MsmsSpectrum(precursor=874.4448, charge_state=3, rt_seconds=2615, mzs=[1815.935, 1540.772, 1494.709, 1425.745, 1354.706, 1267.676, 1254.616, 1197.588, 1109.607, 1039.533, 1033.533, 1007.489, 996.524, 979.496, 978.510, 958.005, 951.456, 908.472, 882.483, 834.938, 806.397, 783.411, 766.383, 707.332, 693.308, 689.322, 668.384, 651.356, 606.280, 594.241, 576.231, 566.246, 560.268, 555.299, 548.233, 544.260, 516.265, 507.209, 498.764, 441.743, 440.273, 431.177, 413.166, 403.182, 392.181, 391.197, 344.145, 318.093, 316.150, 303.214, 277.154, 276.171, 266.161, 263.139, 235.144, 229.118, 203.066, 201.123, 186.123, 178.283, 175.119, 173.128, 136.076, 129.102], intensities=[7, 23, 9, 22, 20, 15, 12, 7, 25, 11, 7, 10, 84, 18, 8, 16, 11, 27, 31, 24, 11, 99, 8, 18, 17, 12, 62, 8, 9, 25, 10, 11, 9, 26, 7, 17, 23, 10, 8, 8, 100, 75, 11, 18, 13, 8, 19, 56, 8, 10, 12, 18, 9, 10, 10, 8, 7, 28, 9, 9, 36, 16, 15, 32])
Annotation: 136.076 Imm-Y | 173.128 a2 | 175.119 y1 | 201.123 b2 | 203.066 internal-SD | 229.118 internal-DL | 235.144 internal-YV-CO | 263.139 internal-YV | 266.161 internal-HK | 276.171 internal-FK | 277.154 internal-LY | 303.214 y2 | 316.150 b3 | 318.093 internal-SDD | 344.145 internal-DDL | 391.197 internal-FKD | 392.181 internal-DLY | 403.182 a4 | 413.166 b4-H2O | 431.177 b4 | 440.273 y3 | 441.743 y7++ | 498.764 y8++ | 507.209 internal-DDLY | 516.265 a5 | 544.260 b5 | 555.299 y4 | 651.356 y5-NH3 | 668.384 y5 | 766.383 y6-NH3 | 783.411 y6 | 806.397 b7 | 834.938 y15++ | 882.483 y7 | 908.472 y16++ | 958.005 y17++ | 978.510 y8-H2O | 979.496 y8-NH3 | 996.524 y8 | 1039.533 y18++ | 1109.607 y9 | 1254.616 y22++ | 1267.676 y11 | 1354.706 y12 | 1425.745 y13 | 1494.709 b14-H2O | 1540.772 y14 | 1815.935 y16
Leading candidate: ISDDLYVFKDASGTINVDIDHKR
How sure: 0.99
Molecular formula: C115H181N31O39
Mass error: -0.3 ppm
Intensity explained: 85%
From protein: Protein YgiW (ygiW, P0ADU6)
Location: 71-93
Protein's organism: Escherichia coli

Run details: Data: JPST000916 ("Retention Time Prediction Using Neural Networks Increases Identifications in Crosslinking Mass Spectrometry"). The sample was obtained from Escherichia coli. Experimental condition: material: Fanconi anaemia monoubiquitin ligase complex; extract: SCX fractionation; fraction: SCX 25 to 28. Proteins were digested with trypsin. The mass spectrometer used for acquisition was Q Exactive.